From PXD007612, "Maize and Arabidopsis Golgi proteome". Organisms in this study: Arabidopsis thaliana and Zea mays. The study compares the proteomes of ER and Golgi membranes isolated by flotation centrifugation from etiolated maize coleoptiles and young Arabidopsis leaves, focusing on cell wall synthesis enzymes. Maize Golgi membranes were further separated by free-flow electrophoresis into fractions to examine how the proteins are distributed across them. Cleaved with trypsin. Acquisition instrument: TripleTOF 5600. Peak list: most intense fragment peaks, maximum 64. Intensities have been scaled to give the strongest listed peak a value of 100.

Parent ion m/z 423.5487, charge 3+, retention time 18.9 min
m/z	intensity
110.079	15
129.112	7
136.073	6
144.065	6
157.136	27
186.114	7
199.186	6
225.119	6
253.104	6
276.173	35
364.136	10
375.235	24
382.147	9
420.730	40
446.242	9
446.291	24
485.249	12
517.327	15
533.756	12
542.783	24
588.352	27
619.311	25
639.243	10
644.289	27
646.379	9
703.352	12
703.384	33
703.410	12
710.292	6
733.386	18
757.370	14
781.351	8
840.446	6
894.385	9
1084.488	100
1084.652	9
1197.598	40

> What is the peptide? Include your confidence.
AIDEHDAAAVTR
Probability: 99%
Alternatives: nothing close

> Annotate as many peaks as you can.
  157.136 a(2)
  276.173 y(2)
  364.136 internal DEH-H2O
  375.235 y(3)
  382.147 internal DEH
  420.730 y(8)++
  446.291 y(4)
  485.249 y(9)++
  517.327 y(5)
  533.756 y(10)-H2O++
  542.783 y(10)++
  588.352 y(6)
  703.384 y(7)
  840.446 y(8)
  894.385 b(9)
  1084.488 y(10)
  1197.598 y(11)

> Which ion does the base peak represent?
The signal at m/z 1084.488 corresponds to y(10), namely the last 10 residues (DEHDAAAVTR), charge 1+.

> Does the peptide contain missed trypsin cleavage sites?
The peptide contains none.